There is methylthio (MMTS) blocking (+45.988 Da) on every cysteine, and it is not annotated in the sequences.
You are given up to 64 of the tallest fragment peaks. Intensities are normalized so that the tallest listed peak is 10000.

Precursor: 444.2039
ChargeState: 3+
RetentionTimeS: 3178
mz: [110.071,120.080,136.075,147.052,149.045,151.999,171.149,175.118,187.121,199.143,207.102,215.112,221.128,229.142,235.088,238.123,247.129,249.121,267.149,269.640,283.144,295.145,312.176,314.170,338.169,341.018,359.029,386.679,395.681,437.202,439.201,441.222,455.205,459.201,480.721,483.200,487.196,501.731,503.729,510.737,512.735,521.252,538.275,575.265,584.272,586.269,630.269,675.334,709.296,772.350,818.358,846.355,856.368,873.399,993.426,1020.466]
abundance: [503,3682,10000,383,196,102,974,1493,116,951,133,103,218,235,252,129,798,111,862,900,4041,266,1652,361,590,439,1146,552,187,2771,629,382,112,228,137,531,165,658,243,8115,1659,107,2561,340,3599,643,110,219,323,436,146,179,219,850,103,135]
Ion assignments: {"y1+": 175.118, "y2+": 312.176, "y3+": 441.222, "y4+": 538.275, "y4++": 269.640, "y5+": 675.334, "y5++": 338.169, "y6+": 772.350, "y6++": 386.679, "y7+": 873.399, "y7++": 437.202, "y8+": 1020.466, "y8++": 510.737, "y9++": 584.272, "y4-NH3+": 521.252, "y7-NH3+": 856.368, "y8-H2O++": 501.731, "y9-H2O++": 575.265, "a2+": 283.144, "int(FF-CO)": 267.149, "int(FF)": 295.145, "int(FTN[Ammonia-loss]H)": 483.200, "imm(H)": 110.071, "imm(F)": 120.080, "imm(Y)": 136.075}
Putative peptide: YFFTN[Ammonia-loss]HPEHR
Conf.: leaning, 75%
Close rivals: something else (doubtful, 25%)
Precursor neutral mass: 1329.590 Da

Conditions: The sample originates from Heligmosomoides polygyrus bakeri. Experimental condition: material: excretory-secretory products; time: L4 stage (6 days post infection). Cleaved with trypsin. The data come from LTQ Orbitrap Elite.